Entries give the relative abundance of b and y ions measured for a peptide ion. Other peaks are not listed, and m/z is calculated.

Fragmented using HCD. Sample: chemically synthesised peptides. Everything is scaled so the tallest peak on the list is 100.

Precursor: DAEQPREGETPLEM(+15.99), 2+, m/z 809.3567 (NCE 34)
<pre>
166.053 (100) [y1]
187.071 (37) [b2]
295.096 (48) [y2]
316.114 (26) [b3]
408.180 (5) [y3]
444.173 (6) [b4]
505.233 (94) [y4]
605.770 (9) [b11++]
606.280 (12) [y5]
651.803 (10) [y11++]
662.312 (6) [b12++]
697.326 (12) [b6]
826.369 (6) [b7]
883.390 (7) [b8]
1012.433 (41) [b9]
1113.481 (59) [b10]
1174.541 (22) [y10]
1323.618 (22) [b12]
1452.660 (11) [b13]
</pre>

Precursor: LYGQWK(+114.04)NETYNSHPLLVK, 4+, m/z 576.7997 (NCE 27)
<pre>
147.113 (37) [y1]
246.181 (14) [y2]
277.155 (36) [b2]
353.734 (6) [y6++]
454.272 (16) [y8++]
502.751 (6) [b7++]
535.803 (20) [y9++]
552.962 (14) [y13+++]
569.402 (45) [y5]
586.327 (49) [y10++]
614.988 (33) [y14+++]
648.314 (14) [b5]
649.311 (6) [b15+++]
650.848 (17) [y11++]
657.674 (14) [y15+++]
676.681 (100) [y16+++]
706.461 (12) [y6]
707.870 (54) [y12++]
731.036 (77) [y17+++]
793.493 (15) [y7]
828.939 (35) [y13++]
907.536 (24) [y8]
921.979 (36) [y14++]
973.463 (11) [b15++]
1014.518 (9) [y16++]
1070.599 (9) [y9]
1171.647 (11) [y10]
</pre>

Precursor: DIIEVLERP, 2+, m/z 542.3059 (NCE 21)
<pre>
116.071 (51) [y1]
229.118 (75) [b2]
272.172 (17) [y2]
342.202 (50) [b3]
401.214 (29) [y3]
428.250 (85) [y7++]
471.245 (38) [b4]
484.774 (51) [b8++]
514.298 (56) [y4]
570.313 (29) [b5]
613.367 (60) [y5]
683.397 (11) [b6]
742.409 (100) [y6]
812.440 (6) [b7]
855.493 (81) [y7]
968.541 (72) [b8]
</pre>

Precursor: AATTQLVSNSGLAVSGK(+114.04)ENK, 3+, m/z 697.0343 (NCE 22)
<pre>
143.081 (10) [b2]
147.113 (3) [y1]
244.129 (14) [b3]
261.156 (9) [y2]
345.177 (7) [b4]
388.698 (6) [y6++]
438.233 (7) [y7++]
473.235 (18) [b5]
473.751 (6) [y8++]
558.804 (5) [y10++]
586.320 (26) [b6]
602.320 (4) [y11++]
659.341 (13) [y12++]
689.358 (31) [y5]
702.857 (75) [y13++]
752.392 (100) [y14++]
776.390 (58) [y6]
808.934 (85) [y15++]
872.963 (47) [y16++]
875.458 (25) [y7]
923.487 (36) [y17++]
946.495 (21) [y8]
974.011 (23) [y18++]
1030.516 (9) [b11]
1143.600 (6) [b12]
1214.638 (8) [b13]
</pre>

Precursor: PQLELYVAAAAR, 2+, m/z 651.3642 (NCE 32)
<pre>
175.119 (6) [y1]
226.119 (79) [b2]
246.156 (2) [y2]
317.193 (3) [y3]
339.203 (23) [b3]
388.230 (7) [y4]
459.267 (20) [y5]
468.245 (18) [b4]
558.336 (24) [y6]
581.329 (6) [b5]
721.399 (50) [y7]
744.393 (3) [b6]
834.483 (48) [y8]
963.526 (57) [y9]
1076.610 (100) [y10]
1204.668 (14) [y11]
</pre>

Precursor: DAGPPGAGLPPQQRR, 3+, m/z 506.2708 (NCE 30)
<pre>
175.119 (4) [y1]
187.071 (11) [b2]
244.093 (4) [b3]
341.146 (3) [b4]
391.225 (5) [y6++]
476.278 (7) [y8++]
511.796 (6) [y9++]
540.307 (17) [y10++]
588.833 (100) [y11++]
637.360 (19) [y12++]
665.871 (38) [y13++]
781.443 (2) [y6]
</pre>

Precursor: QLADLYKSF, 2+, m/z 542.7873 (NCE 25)
<pre>
166.086 (100) [y1]
242.150 (37) [b2]
253.118 (51) [y2]
313.187 (8) [b3]
381.213 (52) [y3]
422.216 (9) [y7++]
460.248 (18) [b8++]
544.277 (67) [y4]
657.361 (44) [y5]
772.388 (62) [y6]
843.425 (87) [y7]
956.509 (9) [y8]
</pre>

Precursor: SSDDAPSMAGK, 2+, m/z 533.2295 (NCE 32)
<pre>
147.113 (2) [y1]
175.071 (29) [b2]
204.134 (9) [y2]
275.171 (16) [y3]
290.098 (7) [b3]
295.652 (4) [y6++]
405.125 (11) [b4]
406.212 (8) [y4]
476.162 (5) [b5]
493.244 (7) [y5]
590.297 (100) [y6]
661.334 (33) [y7]
776.361 (27) [y8]
891.388 (45) [y9]
978.420 (5) [y10]
</pre>

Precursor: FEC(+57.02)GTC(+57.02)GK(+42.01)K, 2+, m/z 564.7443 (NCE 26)
<pre>
147.113 (7) [y1]
277.118 (46) [b2]
317.218 (2) [y2]
374.240 (9) [y3]
426.689 (51) [y7++]
437.149 (12) [b3]
491.210 (8) [y8++]
494.170 (1) [b4]
534.270 (12) [y4]
595.218 (1) [b5]
635.318 (8) [y5]
692.340 (41) [y6]
852.370 (100) [y7]
981.413 (12) [y8]
</pre>

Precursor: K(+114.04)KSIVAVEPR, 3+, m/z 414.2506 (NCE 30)
<pre>
175.119 (6) [y1]
250.645 (3) [y4++]
272.172 (77) [y2]
286.164 (1) [y5++]
335.716 (1) [b5++]
371.240 (11) [b2]
401.214 (28) [y3]
458.272 (5) [b3]
500.283 (49) [y4]
571.320 (100) [y5]
670.388 (19) [y6]
741.462 (10) [b6]
783.472 (1) [y7]
870.504 (8) [y8]
998.599 (1) [y9]
</pre>

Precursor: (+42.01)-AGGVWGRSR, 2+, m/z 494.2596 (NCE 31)
<pre>
171.076 (23) [b2]
175.119 (23) [y1]
228.098 (100) [b3]
238.140 (3) [y4++]
262.151 (11) [y2]
327.166 (34) [b4]
331.180 (23) [y5++]
380.714 (9) [y6++]
409.225 (11) [y7++]
418.252 (2) [y3]
437.736 (28) [y8++]
475.274 (14) [y4]
513.246 (7) [b5]
661.353 (25) [y5]
726.368 (8) [b7]
760.421 (2) [y6]
813.400 (8) [b8]
817.443 (1) [y7]
874.464 (4) [y8]
</pre>

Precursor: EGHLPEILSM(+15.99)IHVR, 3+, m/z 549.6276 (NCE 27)
<pre>
175.119 (12) [y1]
187.071 (2) [b2]
206.127 (4) [y3++]
262.669 (3) [y4++]
274.187 (9) [y2]
324.130 (39) [b3]
332.158 (2) [b6++]
336.187 (5) [y5++]
379.703 (31) [y6++]
388.701 (5) [b7++]
411.246 (23) [y3]
436.245 (17) [y7++]
437.214 (34) [b4]
445.243 (6) [b8++]
488.759 (5) [b9++]
492.787 (7) [y8++]
524.330 (20) [y4]
534.267 (1) [b5]
557.308 (2) [y9++]
562.276 (2) [b10++]
605.834 (100) [y10++]
662.376 (24) [y11++]
663.310 (19) [b6]
671.366 (14) [y5]
687.348 (6) [b12++]
730.906 (2) [y12++]
736.882 (4) [b13++]
758.398 (62) [y6]
776.394 (36) [b7]
871.482 (20) [y7]
889.478 (10) [b8]
976.510 (2) [b9]
984.566 (6) [y8]
1113.609 (1) [y9]
1123.545 (3) [b10]
1236.629 (2) [b11]
</pre>

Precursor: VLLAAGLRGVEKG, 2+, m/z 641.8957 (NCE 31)
<pre>
204.134 (25) [y2]
213.160 (100) [b2]
326.244 (47) [b3]
397.281 (19) [b4]
479.277 (12) [y10++]
535.819 (94) [y11++]
592.362 (36) [y12++]
815.473 (50) [y8]
886.510 (49) [y9]
950.615 (20) [b10]
957.548 (71) [y10]
1070.632 (66) [y11]
1079.657 (25) [b11]
</pre>

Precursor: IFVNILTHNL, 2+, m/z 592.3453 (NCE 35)
<pre>
132.102 (7) [y1]
246.145 (7) [y2]
261.160 (100) [b2]
360.228 (9) [b3]
383.204 (56) [y3]
474.271 (14) [b4]
484.251 (44) [y4]
587.355 (4) [b5]
597.336 (40) [y5]
710.420 (19) [y6]
824.462 (45) [y7]
923.531 (47) [y8]
1052.589 (2) [b9]
1070.599 (14) [y9]
</pre>